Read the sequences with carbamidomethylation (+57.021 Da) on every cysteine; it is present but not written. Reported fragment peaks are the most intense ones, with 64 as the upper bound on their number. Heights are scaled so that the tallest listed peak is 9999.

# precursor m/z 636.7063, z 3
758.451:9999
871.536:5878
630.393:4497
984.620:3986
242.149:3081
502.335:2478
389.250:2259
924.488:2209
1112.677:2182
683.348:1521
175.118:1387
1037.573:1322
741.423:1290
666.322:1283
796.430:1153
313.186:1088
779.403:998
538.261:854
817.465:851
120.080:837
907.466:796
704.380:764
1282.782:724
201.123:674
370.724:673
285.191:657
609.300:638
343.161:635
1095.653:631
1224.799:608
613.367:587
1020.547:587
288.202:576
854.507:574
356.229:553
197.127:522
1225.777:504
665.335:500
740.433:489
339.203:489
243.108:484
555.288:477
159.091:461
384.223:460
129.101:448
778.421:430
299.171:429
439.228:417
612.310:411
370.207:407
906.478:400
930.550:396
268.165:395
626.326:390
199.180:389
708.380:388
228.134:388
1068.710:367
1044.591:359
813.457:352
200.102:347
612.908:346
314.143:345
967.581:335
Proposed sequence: AGLAAGNAGLQLLQQLTIR [99%]
Formula: C83H146N26O25; Error: +1.0 ppm; Matched intensity: 84%; Cleavages seen: 15 of 18; Neutral mass: 1907.097 Da; Residues whose order the peaks leave open: A1-L3, G6-N7
Identified fragments:
- 175.12: y_1 +R
- 288.20: y_2 +I
- 389.25: y_3 +T
- 502.34: y_4 +L
- 630.39: y_5 +Q
- 758.45: y_6 +Q
- 871.54: y_7 +L
- 984.62: y_8 +L
- 1112.68: y_9 +Q
- 1282.78: y_11 +GL
- 242.15: b_3 +AGL
- 313.19: b_4 +A
- 384.22: b_5 +A
- 555.29: b_7 +GN
- 626.33: b_8 +A
- 683.35: b_9 +G
- 796.43: b_10 +L
- 924.49: b_11 +Q
- 1037.57: b_12 +L
- 613.37: y_5-NH3
- 740.43: y_6-H2O
- 741.42: y_6-NH3
- 370.72: y_6-H2O 2+
- 854.51: y_7-NH3
- 1095.65: y_9-NH3
- 538.26: b_7-NH3
- 609.30: b_8-NH3
- 665.34: b_9-H2O
- 666.32: b_9-NH3
- 778.42: b_10-H2O
- 779.40: b_10-NH3
- 906.48: b_11-H2O
- 907.47: b_11-NH3
- 1020.55: b_12-NH3
- 285.19: a_4
- 356.23: a_5
- 200.10: AAG internal
- 243.11: AGN internal
- 299.17: GLQ internal
- 314.14: AAGN internal
- 370.21: LQQ internal

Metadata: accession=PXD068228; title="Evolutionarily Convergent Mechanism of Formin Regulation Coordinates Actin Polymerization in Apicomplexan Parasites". This sample is of Toxoplasma gondii ME49 origin. Conditions of this sample: strain: ME49; extract: in-gel tryptic digest. enzyme=trypsin. Note that the instrument was Orbitrap Eclipse.